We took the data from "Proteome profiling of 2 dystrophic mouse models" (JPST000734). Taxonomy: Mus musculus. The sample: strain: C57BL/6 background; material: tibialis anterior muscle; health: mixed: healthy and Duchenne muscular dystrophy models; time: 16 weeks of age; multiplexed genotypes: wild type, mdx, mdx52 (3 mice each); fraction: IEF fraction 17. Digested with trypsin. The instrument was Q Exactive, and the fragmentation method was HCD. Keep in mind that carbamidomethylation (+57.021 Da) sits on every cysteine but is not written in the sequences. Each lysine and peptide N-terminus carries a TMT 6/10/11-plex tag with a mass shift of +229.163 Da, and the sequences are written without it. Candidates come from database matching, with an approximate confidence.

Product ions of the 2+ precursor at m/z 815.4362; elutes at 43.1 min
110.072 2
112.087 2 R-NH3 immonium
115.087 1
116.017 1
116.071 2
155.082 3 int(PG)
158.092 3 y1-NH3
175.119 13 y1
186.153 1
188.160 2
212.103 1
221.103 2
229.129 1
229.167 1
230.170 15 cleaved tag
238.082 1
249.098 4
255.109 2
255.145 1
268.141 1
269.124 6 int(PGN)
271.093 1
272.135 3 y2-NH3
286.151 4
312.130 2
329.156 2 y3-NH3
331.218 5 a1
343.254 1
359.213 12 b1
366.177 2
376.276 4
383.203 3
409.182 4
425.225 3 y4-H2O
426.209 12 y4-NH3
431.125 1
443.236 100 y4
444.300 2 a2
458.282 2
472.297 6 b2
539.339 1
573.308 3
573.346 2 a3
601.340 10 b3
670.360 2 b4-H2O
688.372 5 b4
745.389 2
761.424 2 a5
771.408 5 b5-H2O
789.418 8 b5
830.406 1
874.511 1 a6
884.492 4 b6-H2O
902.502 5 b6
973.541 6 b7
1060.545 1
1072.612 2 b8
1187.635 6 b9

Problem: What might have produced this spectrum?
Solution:
1. ELESTIAVDPGNR (99%)

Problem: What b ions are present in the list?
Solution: b1, b2, b3, b4, b5, b6, b7, b8 and b9.